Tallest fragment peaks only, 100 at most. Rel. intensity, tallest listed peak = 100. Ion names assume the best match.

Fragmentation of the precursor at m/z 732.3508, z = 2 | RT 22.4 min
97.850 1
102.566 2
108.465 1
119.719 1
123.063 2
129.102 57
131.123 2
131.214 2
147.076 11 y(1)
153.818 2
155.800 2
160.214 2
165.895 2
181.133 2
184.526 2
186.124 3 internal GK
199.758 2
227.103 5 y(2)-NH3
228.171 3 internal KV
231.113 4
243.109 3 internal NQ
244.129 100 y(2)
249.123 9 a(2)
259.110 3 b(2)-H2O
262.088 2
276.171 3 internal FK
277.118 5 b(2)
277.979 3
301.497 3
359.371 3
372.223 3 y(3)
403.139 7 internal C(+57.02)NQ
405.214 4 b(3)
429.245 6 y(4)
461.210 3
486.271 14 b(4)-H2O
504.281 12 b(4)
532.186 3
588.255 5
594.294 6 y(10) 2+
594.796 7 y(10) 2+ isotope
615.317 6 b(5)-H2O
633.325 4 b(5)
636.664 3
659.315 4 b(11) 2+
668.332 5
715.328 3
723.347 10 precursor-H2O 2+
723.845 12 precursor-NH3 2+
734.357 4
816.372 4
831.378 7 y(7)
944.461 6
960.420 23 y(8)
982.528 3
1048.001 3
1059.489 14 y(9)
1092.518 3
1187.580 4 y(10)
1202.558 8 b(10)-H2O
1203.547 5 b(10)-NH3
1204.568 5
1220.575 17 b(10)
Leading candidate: EFKVEC(+57.02)NQGKPQ [99%]
Formula: C62H98N18O21S
Monoisotopic mass: 1462.6875 Da
Precursor error: -0.3 ppm
Explained intensity: 68%
Protein match: Elongation factor G (fusA, A0A0S3UJJ2)
Position in protein: 471-482
Species: Prevotella intermedia
Measured neutral mass: 1462.687 Da
Order not fixed by the main ion series: E1-F2, C6-Q8

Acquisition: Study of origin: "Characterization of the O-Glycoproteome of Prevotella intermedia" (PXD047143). This one is from Prevotella intermedia ATCC 25611 = DSM 20706. Experimental condition: strain: ATCC 25611. Digest: trypsin. The instrument used was Orbitrap Fusion Lumos.